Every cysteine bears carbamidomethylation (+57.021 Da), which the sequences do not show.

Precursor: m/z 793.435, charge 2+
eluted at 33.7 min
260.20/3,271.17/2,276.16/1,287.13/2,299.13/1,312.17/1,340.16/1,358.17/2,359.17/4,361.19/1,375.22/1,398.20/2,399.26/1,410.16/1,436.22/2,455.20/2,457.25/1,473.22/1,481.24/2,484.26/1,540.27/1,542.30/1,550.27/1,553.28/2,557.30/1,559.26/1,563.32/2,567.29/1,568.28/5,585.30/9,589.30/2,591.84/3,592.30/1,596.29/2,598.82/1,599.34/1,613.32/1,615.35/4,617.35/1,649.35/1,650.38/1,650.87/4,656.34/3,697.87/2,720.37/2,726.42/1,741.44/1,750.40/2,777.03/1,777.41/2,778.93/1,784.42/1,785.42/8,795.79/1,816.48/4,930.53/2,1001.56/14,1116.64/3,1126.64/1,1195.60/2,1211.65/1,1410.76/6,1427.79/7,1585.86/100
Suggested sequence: SAQANLANAKLEVEK
Confidence: 0.99
Matched intensity: 68%; Bonds covered: 10 of 14; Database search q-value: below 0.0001; Source protein: Membrane fusion protein, multidrug efflux system (SAMN05444388_104358, A0A1M5MYU6); Residues: 118-132; Taxon: Flavobacterium johnsoniae; Neutral mass: 1584.855 Da; Stretches of unproven order: S1-A2, N5-L6, A9-K10, L11-E12
Identified fragments:
* 276.16 = y2
* 375.22 = y3
* 617.35 = y5
* 816.48 = y7
* 930.53 = y8
* 1001.56 = y9
* 650.38 = y12^2
* 1427.79 = y13
* 287.13 = b3
* 358.17 = b4
* 585.30 = b6
* 656.34 = b7
* 1211.65 = b12
* 720.37 = b14^2
* 599.34 = y5-H2O
* 457.25 = y8-NH3^2
* 1410.76 = y13-NH3
* 340.16 = b4-H2O
* 567.29 = b6-H2O
* 568.28 = b6-NH3
* 557.30 = a6
* 784.42 = precursor-H2O^2
* 1585.86 = precursor

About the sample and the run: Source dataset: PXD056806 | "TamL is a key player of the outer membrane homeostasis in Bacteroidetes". The sample was sourced from Flavobacterium johnsoniae. The sample: medium: CYE medium. Digest: trypsin. Tandem mass spectra were obtained on timsTOF Pro.